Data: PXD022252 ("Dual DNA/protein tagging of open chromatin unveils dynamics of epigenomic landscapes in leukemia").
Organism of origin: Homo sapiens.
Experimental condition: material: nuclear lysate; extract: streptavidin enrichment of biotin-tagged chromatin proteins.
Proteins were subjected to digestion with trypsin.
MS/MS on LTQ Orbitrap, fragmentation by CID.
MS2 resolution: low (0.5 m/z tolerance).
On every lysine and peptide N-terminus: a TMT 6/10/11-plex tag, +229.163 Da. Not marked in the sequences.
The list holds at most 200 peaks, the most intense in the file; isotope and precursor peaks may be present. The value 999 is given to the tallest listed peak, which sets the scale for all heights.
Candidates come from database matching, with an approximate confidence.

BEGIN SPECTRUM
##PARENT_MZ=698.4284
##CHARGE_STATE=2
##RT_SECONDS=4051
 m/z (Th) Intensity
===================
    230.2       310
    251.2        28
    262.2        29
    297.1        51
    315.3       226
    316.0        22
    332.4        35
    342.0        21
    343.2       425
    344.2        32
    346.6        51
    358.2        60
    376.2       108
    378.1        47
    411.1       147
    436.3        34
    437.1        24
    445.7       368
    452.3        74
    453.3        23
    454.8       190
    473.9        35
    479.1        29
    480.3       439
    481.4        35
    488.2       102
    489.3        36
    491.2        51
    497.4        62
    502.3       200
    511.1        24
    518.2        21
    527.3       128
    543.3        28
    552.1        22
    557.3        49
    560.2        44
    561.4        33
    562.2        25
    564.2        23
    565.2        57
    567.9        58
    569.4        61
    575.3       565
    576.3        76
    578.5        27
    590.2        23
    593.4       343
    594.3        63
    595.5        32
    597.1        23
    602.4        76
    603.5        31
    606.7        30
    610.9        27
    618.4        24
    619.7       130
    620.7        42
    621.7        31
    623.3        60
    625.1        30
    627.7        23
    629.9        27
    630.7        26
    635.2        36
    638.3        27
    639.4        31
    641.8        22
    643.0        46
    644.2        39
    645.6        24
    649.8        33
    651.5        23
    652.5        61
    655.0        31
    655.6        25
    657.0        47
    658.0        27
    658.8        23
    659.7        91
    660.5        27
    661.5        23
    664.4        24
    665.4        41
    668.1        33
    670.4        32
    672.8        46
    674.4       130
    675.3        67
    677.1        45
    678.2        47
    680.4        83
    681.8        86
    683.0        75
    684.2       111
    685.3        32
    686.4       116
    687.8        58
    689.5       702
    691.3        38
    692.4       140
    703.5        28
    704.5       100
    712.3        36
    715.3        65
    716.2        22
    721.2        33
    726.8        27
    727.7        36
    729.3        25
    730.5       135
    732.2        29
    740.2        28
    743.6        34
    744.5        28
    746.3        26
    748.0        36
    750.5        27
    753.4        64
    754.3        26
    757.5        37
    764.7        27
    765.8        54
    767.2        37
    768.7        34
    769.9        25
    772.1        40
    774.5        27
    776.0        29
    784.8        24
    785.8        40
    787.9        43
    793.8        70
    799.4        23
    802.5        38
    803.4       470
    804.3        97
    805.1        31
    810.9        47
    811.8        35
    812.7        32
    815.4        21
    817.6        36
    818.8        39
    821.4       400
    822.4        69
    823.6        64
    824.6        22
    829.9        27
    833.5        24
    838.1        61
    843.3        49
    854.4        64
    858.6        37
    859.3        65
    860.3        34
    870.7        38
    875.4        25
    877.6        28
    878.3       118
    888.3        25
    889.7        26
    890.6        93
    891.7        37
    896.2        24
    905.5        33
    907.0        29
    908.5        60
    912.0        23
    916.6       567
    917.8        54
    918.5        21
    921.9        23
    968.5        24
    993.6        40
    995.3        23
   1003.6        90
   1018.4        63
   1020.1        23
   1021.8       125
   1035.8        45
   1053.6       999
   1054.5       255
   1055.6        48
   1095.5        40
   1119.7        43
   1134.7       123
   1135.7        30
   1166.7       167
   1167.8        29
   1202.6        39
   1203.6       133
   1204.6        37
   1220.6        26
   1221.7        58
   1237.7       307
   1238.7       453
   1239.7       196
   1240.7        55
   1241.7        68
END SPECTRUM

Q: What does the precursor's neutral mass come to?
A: The m/z less the proton mass (1.00728), all multiplied by 2, is 1394.842 Da.

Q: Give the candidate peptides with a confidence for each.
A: LHLVESLLSR (firm)

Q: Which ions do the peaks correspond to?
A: 262.2 = y2, 488.2 = y4, 575.3 = y5, 704.5 = y6, 803.4 = y7, 916.6 = y8, 1053.6 = y9, 527.3 = y9++, 343.2 = b1, 480.3 = b2, 593.4 = b3, 692.4 = b4, 821.4 = b5, 908.5 = b6, 454.8 = b6++, 1134.7 = b8, 1221.7 = b9, 686.4 = y6-H2O, 674.4 = b4-H2O, 1003.6 = b7-H2O, 1203.6 = b9-H2O, 315.3 = a1, 452.3 = a2, 664.4 = a4, 689.5 = parent-H2O++, 481.4 = b2 M+1, 489.3 = y4 M+1, 576.3 = y5 M+1, 594.3 = b3 M+1, 675.3 = b4-H2O M+1, 804.3 = y7 M+1, 822.4 = b5 M+1, 917.8 = y8 M+1, 1054.5 = y9 M+1, 1135.7 = b8 M+1, 1204.6 = b9-H2O M+1

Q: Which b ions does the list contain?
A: b1, b2, b3, b4, b5, b6, b8 and b9.